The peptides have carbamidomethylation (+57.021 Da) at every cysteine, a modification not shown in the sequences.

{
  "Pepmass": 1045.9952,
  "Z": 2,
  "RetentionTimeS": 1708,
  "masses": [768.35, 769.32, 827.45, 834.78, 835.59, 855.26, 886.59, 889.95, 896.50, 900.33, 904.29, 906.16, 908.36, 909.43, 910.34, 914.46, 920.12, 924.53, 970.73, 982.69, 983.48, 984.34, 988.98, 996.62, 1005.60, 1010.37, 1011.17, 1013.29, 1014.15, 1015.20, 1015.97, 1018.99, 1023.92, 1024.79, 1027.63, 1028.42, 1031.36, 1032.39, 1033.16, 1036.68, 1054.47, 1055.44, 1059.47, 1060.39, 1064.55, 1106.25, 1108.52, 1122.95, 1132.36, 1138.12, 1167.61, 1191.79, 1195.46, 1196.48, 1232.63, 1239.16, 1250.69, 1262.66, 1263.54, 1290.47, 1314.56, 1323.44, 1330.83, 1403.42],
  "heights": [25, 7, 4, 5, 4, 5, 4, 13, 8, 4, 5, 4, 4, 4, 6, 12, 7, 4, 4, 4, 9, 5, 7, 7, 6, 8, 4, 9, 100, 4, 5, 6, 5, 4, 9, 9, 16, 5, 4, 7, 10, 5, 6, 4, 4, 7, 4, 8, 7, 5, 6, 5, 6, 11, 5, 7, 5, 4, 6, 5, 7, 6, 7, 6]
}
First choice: FQGEDTVM(+15.99)IASKPYAFDR
Estimated confidence: 90%
PTMs: oxidation on M8
Formula: C93H139N23O30S
Calculated mass: 2089.9779 Da
Precursor mass error: -1.0 ppm
Share of listed intensity explained: 17%
Taxon: Equus caballus
Observed mass: 2089.976 Da
Peak annotations:
768.35,y6+
769.32,y6+ isotope
983.48,y8+
984.34,y8+ isotope
1054.47,y9+
1055.44,y9+ isotope
1108.52,b10+
1167.61,y10+
1195.46,b11+
1314.56,y11+

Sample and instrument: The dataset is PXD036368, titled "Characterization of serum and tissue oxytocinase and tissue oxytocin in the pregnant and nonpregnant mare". Sample origin: Equus caballus. Peptides were produced with trypsin as the protease. Run on Orbitrap Fusion. Expect fragment mass errors of up to 0.5 m/z.